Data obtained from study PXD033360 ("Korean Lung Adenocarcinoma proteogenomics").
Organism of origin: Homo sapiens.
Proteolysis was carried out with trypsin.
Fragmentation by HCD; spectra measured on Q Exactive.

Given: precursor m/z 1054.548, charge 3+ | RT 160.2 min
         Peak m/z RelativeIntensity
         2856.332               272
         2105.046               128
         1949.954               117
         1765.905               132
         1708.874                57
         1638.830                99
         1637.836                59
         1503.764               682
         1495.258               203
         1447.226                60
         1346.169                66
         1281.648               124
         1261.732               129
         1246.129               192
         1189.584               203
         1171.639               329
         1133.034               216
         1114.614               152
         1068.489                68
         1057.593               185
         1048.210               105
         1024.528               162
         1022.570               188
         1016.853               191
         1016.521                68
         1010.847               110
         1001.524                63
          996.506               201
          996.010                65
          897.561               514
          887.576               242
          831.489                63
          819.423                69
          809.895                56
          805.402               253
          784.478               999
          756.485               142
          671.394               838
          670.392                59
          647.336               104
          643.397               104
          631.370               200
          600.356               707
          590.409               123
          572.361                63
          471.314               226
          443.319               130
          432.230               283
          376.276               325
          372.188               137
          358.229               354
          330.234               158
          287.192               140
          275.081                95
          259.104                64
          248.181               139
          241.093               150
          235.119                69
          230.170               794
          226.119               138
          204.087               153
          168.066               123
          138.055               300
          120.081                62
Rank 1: [TMT6plex]-GALEALLC[Carbamidomethyl]GGPQGAC[Carbamidomethyl]SEK[TMT6plex]VSATREEL (confidence 99%)
PTMs: a TMT 6/10/11-plex tag on the N-terminus, carbamidomethylation on C8, carbamidomethylation on C15 and a TMT 6/10/11-plex tag on K18
Molecular formula: C127[13C]8H227N35[15N]2O45S2
Theoretical neutral mass: 3160.6262 Da
Backbone bonds with an ion: 16 of 25
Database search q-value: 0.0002
Protein match: Marginal zone B- and B1-cell-specific protein (MZB1, Q8WU39)
Protein positions: 164-189
Order not shown by the fragments: P11-Q12, C15-E17, K18-V19, S20-A21, T22-L26
Ion assignments:
mz,ion
647.34,y5
805.40,y7
1261.73,y9
631.37,y9++
1637.84,y12
819.42,y12++
1708.87,y13
1765.91,y14
996.01,y16++
1024.53,y17++
2105.05,y18
1189.58,y20++
1246.13,y21++
1281.65,y22++
1346.17,y23++
287.19,b1
358.23,b2
471.31,b3
600.36,b4
671.39,b5
784.48,b6
897.56,b7
1057.59,b8
1114.61,b9
1171.64,b10
330.23,a2
443.32,a3
572.36,a4
643.40,a5
756.49,a6
226.12,internal PQ
275.08,internal C[Carbamidomethyl]GG
230.17,cleaved tag
1638.83,y12 M+1